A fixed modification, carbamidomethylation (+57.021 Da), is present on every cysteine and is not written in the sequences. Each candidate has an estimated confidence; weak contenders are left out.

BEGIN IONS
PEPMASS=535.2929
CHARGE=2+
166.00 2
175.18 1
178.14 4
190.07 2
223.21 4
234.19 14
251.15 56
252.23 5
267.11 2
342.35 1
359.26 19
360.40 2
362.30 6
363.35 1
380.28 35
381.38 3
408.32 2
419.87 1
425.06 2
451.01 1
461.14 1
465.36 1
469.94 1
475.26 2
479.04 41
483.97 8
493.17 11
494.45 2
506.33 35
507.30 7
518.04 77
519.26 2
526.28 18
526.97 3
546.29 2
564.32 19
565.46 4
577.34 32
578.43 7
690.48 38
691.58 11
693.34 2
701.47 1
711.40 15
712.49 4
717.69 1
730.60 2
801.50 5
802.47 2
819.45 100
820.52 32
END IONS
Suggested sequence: LHELAFPSR
How sure: weak, 50%
Lower-ranked matches: LHEIAFPSR - weak, 50%
Peak labels under the best match: y3+ (359.26) | y4+ (506.33) | y5+ (577.34) | y6+ (690.48) | y7+ (819.45) | y8++ (479.04) | b2+ (251.15) | b3+ (380.28) | b4+ (493.17) | b5+ (564.32) | b6+ (711.40) | y7-H2O+ (801.50) | b2-NH3+ (234.19) | b3-H2O+ (362.30) | a2+ (223.21) | prec-H2O++ (526.28) | y3+ iso1 (360.40) | b3-H2O+ iso1 (363.35) | b3+ iso1 (381.38) | y4+ iso1 (507.30) | b5+ iso1 (565.46) | y5+ iso1 (578.43) | y6+ iso1 (691.58) | b6+ iso1 (712.49) | y7+ iso1 (820.52)

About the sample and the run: In terms of species, the sample is from Oryza sativa. Shotgun proteogenomics of undifferentiated cultured rice cells to build a proteome database that maps peptides to the rice genome and finds novel gene features. Tryptic digests were analysed unfractionated or after strong cation exchange or isoelectric focusing fractionation. Conditions of this sample: material: undifferentiated cultured cells; extract: tryptic digest. For digestion, trypsin was used. Acquisition instrument: LTQ Orbitrap. Fragments were measured at unit resolution, so match them within 0.5 m/z.